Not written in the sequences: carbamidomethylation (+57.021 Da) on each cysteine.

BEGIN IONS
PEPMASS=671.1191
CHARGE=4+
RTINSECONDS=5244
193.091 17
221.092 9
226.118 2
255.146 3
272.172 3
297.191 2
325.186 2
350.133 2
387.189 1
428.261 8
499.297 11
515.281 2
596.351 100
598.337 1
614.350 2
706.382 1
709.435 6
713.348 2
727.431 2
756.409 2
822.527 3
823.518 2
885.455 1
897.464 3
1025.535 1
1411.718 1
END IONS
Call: GYEPTASGLADALKGSEIVLIPAGVPR [strong]
PTMs: none
Theoretical neutral mass: 2680.4436 Da
Bonds covered: 8 of 26
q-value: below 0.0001
Protein: Malate dehydrogenase (SMACR_08400, A0A8S8ZBS2)
Organism: Sordaria macrospora
Residues the ladder does not order: G1-Y2, P4-V19, G24-V25, P26-R27
Fragment annotation: y2 +PR 272.17 | y4 +GV 428.26 | y5 +A 499.30 | y6 +P 596.35 | y7 +I 709.44 | y8 +L 822.53 | b2 +GY 221.09 | b3 +E 350.13 | y2-17 255.15 | int(PAG) 226.12 | int(PAGV) 325.19 | int(GSEI) 387.19

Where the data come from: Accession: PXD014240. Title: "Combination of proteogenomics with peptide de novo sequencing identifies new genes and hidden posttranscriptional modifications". The sample was obtained from Sordaria macrospora. The sample: strain: R19027 (wild type); genotype: wild type; genome: PRJNA391581; material: mycelium; time: 7 days; medium: BMM liquid medium; method: trypsin digestion, pH 8. The proteins were cleaved with trypsin.